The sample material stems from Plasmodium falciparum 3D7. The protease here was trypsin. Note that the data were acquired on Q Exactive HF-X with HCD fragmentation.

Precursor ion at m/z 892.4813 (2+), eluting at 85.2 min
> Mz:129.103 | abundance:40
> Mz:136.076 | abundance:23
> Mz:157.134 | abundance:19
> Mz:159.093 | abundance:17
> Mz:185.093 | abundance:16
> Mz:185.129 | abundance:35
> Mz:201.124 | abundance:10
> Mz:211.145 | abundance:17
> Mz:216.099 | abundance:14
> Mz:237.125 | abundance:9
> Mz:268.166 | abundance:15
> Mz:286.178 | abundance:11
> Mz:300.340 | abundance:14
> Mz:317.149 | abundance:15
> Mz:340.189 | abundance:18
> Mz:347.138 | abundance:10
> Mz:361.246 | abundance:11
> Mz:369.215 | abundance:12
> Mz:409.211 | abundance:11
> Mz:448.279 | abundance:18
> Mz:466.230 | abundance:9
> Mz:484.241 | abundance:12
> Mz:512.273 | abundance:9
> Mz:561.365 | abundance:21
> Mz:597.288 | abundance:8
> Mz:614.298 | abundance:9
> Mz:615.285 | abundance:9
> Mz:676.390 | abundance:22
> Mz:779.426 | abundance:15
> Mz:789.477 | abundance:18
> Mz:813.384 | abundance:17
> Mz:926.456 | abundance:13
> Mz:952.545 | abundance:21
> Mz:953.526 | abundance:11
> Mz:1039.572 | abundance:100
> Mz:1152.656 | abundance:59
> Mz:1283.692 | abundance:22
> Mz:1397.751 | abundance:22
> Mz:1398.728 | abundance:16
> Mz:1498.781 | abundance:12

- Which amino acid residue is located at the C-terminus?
  K (lysine).

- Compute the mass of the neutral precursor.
  1782.948 Da, obtained as 2 × (m/z − 1.00728).

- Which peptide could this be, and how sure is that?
  LATTNMISYIDLSTLK (confident, 99%)

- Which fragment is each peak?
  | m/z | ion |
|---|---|
| 1039.572 | y9 |
| 1152.656 | y10 |
| 129.103 | y1-H2O |
| 185.129 | b2 |
| 136.076 | imm Y |
| 676.390 | y6 |
| 1283.692 | y11 |
| 1397.751 | y12 |
| 952.545 | y8 |
| 561.365 | y5 |
| 157.134 | a2 |
| 789.477 | y7 |
| 448.279 | y4 |
| 268.166 | b3-H2O |
| 317.149 | int(TTN) |
| 216.099 | int(TN) |
| 1498.781 | y13 |
| 484.241 | b5-NH3 |
| 369.215 | b4-H2O |
| 286.178 | b3 |
| 361.246 | y3 |
| 201.124 | int(IS) |
| 347.138 | int(TNM) |
| 615.285 | b6-NH3 |
| 614.298 | b6-H2O |